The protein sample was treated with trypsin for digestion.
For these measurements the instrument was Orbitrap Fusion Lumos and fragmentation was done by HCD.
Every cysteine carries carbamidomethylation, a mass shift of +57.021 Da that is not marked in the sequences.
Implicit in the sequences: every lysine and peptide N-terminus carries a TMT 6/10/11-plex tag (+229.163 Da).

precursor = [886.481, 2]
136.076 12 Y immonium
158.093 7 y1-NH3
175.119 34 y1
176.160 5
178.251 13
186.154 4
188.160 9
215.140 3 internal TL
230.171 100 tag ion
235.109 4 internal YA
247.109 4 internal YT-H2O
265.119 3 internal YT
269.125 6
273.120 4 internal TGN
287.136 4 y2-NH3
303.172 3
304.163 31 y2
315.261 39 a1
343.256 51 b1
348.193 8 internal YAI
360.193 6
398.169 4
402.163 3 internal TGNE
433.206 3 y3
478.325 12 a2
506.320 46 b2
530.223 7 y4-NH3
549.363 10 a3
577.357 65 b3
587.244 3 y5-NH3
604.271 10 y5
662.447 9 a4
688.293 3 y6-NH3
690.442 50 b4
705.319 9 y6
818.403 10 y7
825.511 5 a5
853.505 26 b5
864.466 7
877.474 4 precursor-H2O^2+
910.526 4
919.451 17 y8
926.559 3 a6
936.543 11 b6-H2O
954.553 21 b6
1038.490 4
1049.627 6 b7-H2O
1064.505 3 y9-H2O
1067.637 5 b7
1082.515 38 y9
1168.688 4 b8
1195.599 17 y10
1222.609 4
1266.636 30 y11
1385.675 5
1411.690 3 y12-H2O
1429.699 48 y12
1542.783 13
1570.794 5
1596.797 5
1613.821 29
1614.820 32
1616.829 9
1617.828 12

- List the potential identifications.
  - LYAIYTLTGNEER [0.99]

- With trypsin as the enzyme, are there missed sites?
  Zero missed sites.